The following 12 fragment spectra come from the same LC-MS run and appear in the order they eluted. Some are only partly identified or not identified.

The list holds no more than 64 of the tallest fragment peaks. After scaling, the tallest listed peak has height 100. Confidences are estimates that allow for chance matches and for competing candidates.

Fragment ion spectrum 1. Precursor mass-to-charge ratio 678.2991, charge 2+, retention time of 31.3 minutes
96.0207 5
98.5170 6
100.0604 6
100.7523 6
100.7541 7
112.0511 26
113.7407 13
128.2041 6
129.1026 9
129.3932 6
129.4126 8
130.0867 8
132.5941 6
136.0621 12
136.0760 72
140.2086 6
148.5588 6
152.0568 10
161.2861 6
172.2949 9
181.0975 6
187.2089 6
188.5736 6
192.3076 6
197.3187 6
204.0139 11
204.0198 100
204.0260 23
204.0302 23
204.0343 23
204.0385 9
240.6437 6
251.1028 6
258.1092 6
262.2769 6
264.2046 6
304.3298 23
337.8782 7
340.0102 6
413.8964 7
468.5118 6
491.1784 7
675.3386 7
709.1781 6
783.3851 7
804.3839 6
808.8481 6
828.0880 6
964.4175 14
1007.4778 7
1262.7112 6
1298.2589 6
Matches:
- LDYC(+57.02)ETQNANK [90%]
Mods: carbamidomethylation on C4 | Error: +1.0 ppm | Order taken from the database: L1-Y3, T6-K11
Assignments:
* 675.3386 = y6+
* 804.3839 = y7+
* 964.4175 = y8+
* 129.1026 = y1-H2O+
* 130.0867 = y1-NH3+
* 136.0760 = imm Y

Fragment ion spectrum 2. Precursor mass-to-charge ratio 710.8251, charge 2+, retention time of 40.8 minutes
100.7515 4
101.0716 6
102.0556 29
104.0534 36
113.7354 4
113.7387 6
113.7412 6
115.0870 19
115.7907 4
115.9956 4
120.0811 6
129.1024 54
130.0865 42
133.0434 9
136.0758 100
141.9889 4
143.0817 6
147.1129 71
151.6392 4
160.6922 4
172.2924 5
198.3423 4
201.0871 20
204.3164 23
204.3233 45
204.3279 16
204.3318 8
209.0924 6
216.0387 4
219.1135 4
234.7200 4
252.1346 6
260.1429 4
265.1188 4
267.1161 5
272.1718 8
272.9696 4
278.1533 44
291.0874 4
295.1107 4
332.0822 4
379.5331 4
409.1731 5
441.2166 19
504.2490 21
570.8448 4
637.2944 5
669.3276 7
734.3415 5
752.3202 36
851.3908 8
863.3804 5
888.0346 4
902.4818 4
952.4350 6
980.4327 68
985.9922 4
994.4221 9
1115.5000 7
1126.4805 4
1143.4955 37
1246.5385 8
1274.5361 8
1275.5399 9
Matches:
- RYTSEDVEYMK [99%]
Mods: none | Error: +1.1 ppm | Order taken from the database: R1-E5
Assignments:
* 147.1129 = y1+
* 278.1533 = y2+
* 441.2166 = y3+
* 669.3276 = y5+
* 637.2944 = b5+
* 752.3202 = b6+
* 851.3908 = b7+
* 980.4327 = b8+
* 1143.4955 = b9+
* 1274.5361 = b10+
* 129.1024 = y1-H2O+
* 130.0865 = y1-NH3+
* 260.1429 = y2-H2O+
* 1246.5385 = y10-H2O+
* 952.4350 = a8+
* 1115.5000 = a9+
* 265.1188 = internal-YT
* 267.1161 = internal-YM-CO
* 295.1107 = internal-YM
* 102.0556 = imm E
* 104.0534 = imm M
* 136.0758 = imm Y
* 1275.5399 = b10+ iso1

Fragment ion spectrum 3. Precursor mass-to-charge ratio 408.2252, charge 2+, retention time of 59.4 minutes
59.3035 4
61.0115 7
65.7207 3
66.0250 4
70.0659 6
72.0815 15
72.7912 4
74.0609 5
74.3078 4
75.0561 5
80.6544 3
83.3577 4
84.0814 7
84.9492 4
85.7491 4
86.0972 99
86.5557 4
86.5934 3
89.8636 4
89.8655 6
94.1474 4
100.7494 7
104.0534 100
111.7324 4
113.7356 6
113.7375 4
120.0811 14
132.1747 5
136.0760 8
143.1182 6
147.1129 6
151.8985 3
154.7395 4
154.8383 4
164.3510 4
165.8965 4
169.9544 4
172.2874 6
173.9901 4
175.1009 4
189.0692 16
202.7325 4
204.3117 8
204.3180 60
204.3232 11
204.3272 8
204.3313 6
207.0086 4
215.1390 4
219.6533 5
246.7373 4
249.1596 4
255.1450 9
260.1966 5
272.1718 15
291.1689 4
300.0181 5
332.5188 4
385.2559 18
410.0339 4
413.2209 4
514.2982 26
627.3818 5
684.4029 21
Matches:
- MGIELPR [99%]
Mods: none | Error: -1.5 ppm | Order taken from the database: P6-R7
Assignments:
* 272.1718 = y2+
* 385.2559 = y3+
* 514.2982 = y4+
* 627.3818 = y5+
* 684.4029 = y6+
* 189.0692 = b2+
* 255.1450 = y2-NH3+
* 70.0659 = imm P
* 86.0972 = imm L/I
* 104.0534 = imm M

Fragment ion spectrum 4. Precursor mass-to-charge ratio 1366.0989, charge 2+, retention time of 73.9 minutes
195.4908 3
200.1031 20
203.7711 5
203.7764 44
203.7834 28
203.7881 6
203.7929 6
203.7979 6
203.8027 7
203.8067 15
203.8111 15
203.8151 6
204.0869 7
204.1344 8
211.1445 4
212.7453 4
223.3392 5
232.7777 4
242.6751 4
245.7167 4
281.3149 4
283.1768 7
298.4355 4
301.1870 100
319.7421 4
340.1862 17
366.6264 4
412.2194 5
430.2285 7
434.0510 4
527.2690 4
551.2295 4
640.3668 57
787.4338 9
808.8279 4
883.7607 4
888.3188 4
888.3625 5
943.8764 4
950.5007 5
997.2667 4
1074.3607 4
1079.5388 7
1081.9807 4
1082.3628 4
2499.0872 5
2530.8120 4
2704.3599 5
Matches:
- AQITC(+57.02)TDNEDGTC(+57.02)SVEYFPLEPGK [90%]
Mods: carbamidomethylation on C5 and carbamidomethylation on C13 | Error: +1.6 ppm | Order taken from the database: A1-Q2, I3-V15, P19-L20, G23-K24
Assignments:
* 204.1344 = y2+
* 301.1870 = y3+
* 430.2285 = y4+
* 640.3668 = y6+
* 787.4338 = y7+
* 950.5007 = y8+
* 1079.5388 = y9+
* 200.1031 = b2+
* 283.1768 = y3-H2O+
* 412.2194 = y4-H2O+
* 211.1445 = internal-PL
* 340.1862 = internal-PLE

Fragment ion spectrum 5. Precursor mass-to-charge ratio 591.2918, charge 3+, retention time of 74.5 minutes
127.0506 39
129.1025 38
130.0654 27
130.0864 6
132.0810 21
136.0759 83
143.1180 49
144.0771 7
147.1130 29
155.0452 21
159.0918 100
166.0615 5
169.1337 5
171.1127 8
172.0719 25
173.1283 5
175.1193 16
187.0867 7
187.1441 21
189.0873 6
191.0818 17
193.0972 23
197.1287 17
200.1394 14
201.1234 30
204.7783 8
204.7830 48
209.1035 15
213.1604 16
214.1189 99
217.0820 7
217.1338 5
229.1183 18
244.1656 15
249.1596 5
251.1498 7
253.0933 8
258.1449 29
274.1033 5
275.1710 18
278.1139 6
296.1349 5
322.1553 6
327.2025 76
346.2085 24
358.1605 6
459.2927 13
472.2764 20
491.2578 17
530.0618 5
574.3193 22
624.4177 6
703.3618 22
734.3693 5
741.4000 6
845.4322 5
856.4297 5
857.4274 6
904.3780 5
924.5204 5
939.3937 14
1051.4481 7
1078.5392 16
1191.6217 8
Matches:
- GNNSAHLFDLEDLAQK [99%]
Mods: none | Error: -0.1 ppm | Order taken from the database: G1-N2, N3-H6, F8-L10
Assignments:
* 147.1130 = y1+
* 275.1710 = y2+
* 346.2085 = y3+
* 459.2927 = y4+
* 574.3193 = y5+
* 703.3618 = y6+
* 1078.5392 = y9+
* 1191.6217 = y10+
* 172.0719 = b2+
* 129.1025 = y1-H2O+
* 130.0864 = y1-NH3+
* 258.1449 = y2-NH3+
* 155.0452 = b2-NH3+
* 939.3937 = b9-NH3+
* 144.0771 = a2+
* 296.1349 = internal-SAH
* 358.1605 = internal-DLE

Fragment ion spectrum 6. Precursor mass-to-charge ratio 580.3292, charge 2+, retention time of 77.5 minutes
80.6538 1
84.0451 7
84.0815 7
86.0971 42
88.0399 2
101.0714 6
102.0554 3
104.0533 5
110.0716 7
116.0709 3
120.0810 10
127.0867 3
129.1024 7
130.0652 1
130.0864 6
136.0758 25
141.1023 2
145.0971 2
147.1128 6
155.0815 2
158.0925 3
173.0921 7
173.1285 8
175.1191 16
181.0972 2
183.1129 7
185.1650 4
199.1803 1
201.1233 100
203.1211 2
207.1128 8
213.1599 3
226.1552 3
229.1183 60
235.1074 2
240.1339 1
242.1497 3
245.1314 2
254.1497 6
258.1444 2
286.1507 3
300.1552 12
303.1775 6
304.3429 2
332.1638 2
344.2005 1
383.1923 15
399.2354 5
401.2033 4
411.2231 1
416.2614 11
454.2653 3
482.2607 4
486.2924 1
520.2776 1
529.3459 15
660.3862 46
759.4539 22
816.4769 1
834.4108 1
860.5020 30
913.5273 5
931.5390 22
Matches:
- DLATVMILQR [99%]
Mods: none | Error: +0.7 ppm | Order taken from the database: D1-L2
Assignments:
* 175.1191 = y1+
* 303.1775 = y2+
* 416.2614 = y3+
* 529.3459 = y4+
* 660.3862 = y5+
* 759.4539 = y6+
* 860.5020 = y7+
* 931.5390 = y8+
* 229.1183 = b2+
* 300.1552 = b3+
* 401.2033 = b4+
* 158.0925 = y1-NH3+
* 286.1507 = y2-NH3+
* 399.2354 = y3-NH3+
* 913.5273 = y8-H2O+
* 383.1923 = b4-H2O+
* 482.2607 = b5-H2O+
* 88.0399 = a1+
* 201.1233 = a2+
* 145.0971 = internal-AT-CO
* 155.0815 = internal-AT-H2O
* 173.0921 = internal-AT
* 242.1497 = internal-LQ
* 245.1314 = internal-MI
* 332.1638 = internal-TVM
* 344.2005 = internal-VMI
* 84.0451 = imm Q-NH3
* 86.0971 = imm L/I
* 101.0714 = imm Q
* 104.0533 = imm M

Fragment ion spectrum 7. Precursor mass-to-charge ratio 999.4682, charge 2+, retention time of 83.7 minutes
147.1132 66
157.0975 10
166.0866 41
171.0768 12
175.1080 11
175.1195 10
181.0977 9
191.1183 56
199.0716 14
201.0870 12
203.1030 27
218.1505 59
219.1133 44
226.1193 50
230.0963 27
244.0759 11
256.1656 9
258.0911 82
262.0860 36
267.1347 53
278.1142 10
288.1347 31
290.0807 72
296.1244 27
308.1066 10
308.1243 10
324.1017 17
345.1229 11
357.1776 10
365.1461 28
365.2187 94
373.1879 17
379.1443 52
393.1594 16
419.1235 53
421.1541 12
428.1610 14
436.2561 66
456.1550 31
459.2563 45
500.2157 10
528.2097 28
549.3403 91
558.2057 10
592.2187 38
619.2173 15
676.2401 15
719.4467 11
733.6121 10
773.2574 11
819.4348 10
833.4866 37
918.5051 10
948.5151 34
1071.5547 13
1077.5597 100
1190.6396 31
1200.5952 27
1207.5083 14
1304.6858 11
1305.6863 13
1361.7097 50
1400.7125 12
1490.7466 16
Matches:
- AFC(+57.02)EEGNIEDNGILAFAK [99%]
Mods: carbamidomethylation on C3 | Error: +0.9 ppm | Order taken from the database: A1-F2, G12-I13
Assignments:
* 147.1132 = y1+
* 218.1505 = y2+
* 365.2187 = y3+
* 436.2561 = y4+
* 549.3403 = y5+
* 719.4467 = y7+
* 833.4866 = y8+
* 948.5151 = y9+
* 1077.5597 = y10+
* 1190.6396 = y11+
* 1304.6858 = y12+
* 1361.7097 = y13+
* 1490.7466 = y14+
* 219.1133 = b2+
* 379.1443 = b3+
* 619.2173 = b5-H2O+
* 676.2401 = b6-H2O+
* 191.1183 = a2+
* 262.0860 = internal-C(+57.02)E-CO
* 290.0807 = internal-C(+57.02)E
* 308.1066 = internal-FC(+57.02)
* 357.1776 = internal-NIE
* 419.1235 = internal-C(+57.02)EE
* 1305.6863 = y12+ iso1

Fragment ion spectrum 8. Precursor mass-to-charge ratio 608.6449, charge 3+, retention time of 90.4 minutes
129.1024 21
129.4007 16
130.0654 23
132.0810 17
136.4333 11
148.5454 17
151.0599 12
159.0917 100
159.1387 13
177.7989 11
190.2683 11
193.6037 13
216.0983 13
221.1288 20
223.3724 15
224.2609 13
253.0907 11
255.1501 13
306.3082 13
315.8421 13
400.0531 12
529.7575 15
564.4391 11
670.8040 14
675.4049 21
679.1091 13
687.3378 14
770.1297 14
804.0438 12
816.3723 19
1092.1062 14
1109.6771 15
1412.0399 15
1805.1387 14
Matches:
- KEENLSDWFSQVITK [60%]
Assignments:
* 675.4049 = y6+
* 816.3723 = b7+
* 129.1024 = y1-H2O+
* 159.0917 = imm W

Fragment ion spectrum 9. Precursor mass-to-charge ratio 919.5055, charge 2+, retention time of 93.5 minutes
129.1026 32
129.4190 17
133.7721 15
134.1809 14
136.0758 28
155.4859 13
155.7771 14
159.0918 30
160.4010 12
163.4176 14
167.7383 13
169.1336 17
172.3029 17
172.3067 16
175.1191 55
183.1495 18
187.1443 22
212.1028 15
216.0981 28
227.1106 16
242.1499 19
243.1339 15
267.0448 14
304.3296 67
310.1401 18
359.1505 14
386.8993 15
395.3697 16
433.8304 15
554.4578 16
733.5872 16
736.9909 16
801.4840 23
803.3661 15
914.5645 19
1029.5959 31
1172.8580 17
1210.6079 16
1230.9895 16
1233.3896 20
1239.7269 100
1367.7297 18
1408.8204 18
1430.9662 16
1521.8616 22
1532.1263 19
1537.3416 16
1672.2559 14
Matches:
- SQTGGPAPIDLATIDILR [90%]
Mods: none | Error: +1.0 ppm | Order taken from the database: S1-Q2, G4-A7, P8-I9, A12-L17
Assignments:
* 175.1191 = y1+
* 801.4840 = y7+
* 914.5645 = y8+
* 1029.5959 = y9+
* 1239.7269 = y11+
* 1521.8616 = y15+
* 216.0981 = b2+
* 212.1028 = internal-GGP

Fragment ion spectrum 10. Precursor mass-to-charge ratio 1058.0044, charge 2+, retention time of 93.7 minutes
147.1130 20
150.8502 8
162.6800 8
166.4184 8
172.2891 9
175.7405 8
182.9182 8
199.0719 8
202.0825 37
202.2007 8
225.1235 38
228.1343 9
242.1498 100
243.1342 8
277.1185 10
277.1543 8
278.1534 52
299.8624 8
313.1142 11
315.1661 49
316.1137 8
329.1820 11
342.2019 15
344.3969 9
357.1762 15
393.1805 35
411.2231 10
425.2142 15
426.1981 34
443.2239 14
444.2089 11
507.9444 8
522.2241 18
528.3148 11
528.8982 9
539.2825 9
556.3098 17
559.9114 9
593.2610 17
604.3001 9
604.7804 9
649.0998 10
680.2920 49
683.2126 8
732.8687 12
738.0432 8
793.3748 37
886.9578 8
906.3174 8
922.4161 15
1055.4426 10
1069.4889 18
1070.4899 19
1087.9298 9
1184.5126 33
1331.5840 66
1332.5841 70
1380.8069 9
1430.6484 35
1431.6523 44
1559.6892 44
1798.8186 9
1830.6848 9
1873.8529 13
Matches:
- IQSNLEVFDFELSAEDMK [99%]
Mods: none | Error: +3.1 ppm | Order taken from the database: I1-Q2
Assignments:
* 147.1130 = y1+
* 278.1534 = y2+
* 393.1805 = y3+
* 522.2241 = y4+
* 593.2610 = y5+
* 680.2920 = y6+
* 793.3748 = y7+
* 922.4161 = y8+
* 1069.4889 = y9+
* 1184.5126 = y10+
* 1331.5840 = y11+
* 1430.6484 = y12+
* 1559.6892 = y13+
* 1873.8529 = y16+
* 242.1498 = b2+
* 329.1820 = b3+
* 443.2239 = b4+
* 556.3098 = b5+
* 225.1235 = b2-NH3+
* 425.2142 = b4-H2O+
* 426.1981 = b4-NH3+
* 539.2825 = b5-NH3+
* 528.3148 = a5+
* 202.0825 = internal-SN
* 228.1343 = internal-NL
* 243.1342 = internal-LE
* 277.1185 = internal-FE
* 315.1661 = internal-SNL
* 316.1137 = internal-AED
* 342.2019 = internal-LEV
* 357.1762 = internal-NLE
* 444.2089 = internal-SNLE
* 1070.4899 = y9+ iso1
* 1332.5841 = y11+ iso1
* 1431.6523 = y12+ iso1

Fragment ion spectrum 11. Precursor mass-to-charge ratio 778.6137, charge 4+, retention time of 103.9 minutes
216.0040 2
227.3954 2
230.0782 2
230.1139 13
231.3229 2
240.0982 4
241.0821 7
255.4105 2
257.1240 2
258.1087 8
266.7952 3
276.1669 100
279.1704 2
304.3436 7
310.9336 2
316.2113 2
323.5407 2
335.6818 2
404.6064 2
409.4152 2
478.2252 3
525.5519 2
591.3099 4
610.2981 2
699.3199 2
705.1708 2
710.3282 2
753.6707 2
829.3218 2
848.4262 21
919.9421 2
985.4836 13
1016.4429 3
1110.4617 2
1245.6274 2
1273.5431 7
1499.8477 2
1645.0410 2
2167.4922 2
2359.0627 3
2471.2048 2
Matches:
- QEYNDNLRQEFAQAANSFHAWLSDTR [90%]
Mods: none | Error: +0.8 ppm | Order taken from the database: Q1-E2, Y3-N16, S17-F18, A20-W21, S23-D24, T25-R26
Assignments:
* 276.1669 = y2+
* 478.2252 = y4+
* 591.3099 = y5+
* 848.4262 = y7+
* 985.4836 = y8+
* 610.2981 = y10++
* 258.1087 = b2+
* 240.0982 = b2-H2O+
* 241.0821 = b2-NH3+
* 1016.4429 = b8-NH3+
* 1273.5431 = b10-NH3+
* 230.1139 = a2+
* 230.0782 = internal-ND
* 257.1240 = internal-AAN

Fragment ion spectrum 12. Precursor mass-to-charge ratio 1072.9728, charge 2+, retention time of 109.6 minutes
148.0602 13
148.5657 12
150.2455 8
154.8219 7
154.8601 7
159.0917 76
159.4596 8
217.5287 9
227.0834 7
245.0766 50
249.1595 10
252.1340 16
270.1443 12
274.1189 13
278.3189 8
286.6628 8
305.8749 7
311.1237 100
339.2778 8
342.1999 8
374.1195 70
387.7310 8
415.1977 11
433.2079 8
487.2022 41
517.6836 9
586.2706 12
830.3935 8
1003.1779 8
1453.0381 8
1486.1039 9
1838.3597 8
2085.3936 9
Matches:
- DEELVDWEPATYSWIYE [90%]
Mods: none | Error: +2.2 ppm | Order taken from the database: D1-E2, D6-I15
Assignments:
* 148.0602 = y1+
* 311.1237 = y2+
* 245.0766 = b2+
* 374.1195 = b3+
* 487.2022 = b4+
* 586.2706 = b5+
* 252.1340 = internal-PAT-H2O
* 270.1443 = internal-PAT
* 274.1189 = internal-SW
* 342.1999 = internal-ELV
* 433.2079 = internal-PATY
* 159.0917 = imm W

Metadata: Protease used: trypsin. The experiment used Q Exactive as its mass spectrometer.